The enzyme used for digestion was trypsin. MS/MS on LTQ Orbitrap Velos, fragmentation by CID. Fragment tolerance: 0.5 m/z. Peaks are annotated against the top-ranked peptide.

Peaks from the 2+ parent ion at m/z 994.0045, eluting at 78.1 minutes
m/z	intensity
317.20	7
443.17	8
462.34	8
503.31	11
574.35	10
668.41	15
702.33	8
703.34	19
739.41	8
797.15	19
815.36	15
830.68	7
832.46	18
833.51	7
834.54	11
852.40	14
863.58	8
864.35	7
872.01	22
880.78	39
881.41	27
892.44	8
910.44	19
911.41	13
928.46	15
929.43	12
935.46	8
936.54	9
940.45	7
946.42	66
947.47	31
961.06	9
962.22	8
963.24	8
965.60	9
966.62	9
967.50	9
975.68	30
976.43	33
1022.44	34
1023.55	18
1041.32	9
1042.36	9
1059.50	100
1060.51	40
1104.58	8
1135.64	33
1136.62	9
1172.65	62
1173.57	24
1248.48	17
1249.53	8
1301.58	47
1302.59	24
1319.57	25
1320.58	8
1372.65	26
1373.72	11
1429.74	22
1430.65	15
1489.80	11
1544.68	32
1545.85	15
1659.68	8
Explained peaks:
317.20 y3+ +GLK
503.31 y4+ +W
574.35 y5+ +A
703.34 y6+ +E
832.46 y7+ +E
946.42 y8+ +N
1059.50 y9+ +L
1172.65 y10+ +I
1301.58 y11+ +E
1372.65 y12+ +A
1429.74 y13+ +G
1544.68 y14+ +N(+0.98)
1659.68 y15+ +D
830.68 y15++
880.78 y16++ +T
443.17 b4+
815.36 b8+
928.46 b9+ +I
872.01 y16-H2O++
668.41 b7-H2O+
910.44 b9-H2O+
833.51 y7+ isotope
947.47 y8+ isotope
1060.51 y9+ isotope
1173.57 y10+ isotope
1302.59 y11+ isotope
1373.72 y12+ isotope
1430.65 y13+ isotope
1545.85 y14+ isotope
Proposed peptide: LLTDN(+0.98)GAEILNEEAWGLK
Chance of being right: 95%
Formula: C88H139N21O31 | Monoisotopic mass: 1985.9946 Da | Intensity explained: 61% | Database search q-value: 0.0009 | Observed mass: 1985.994 Da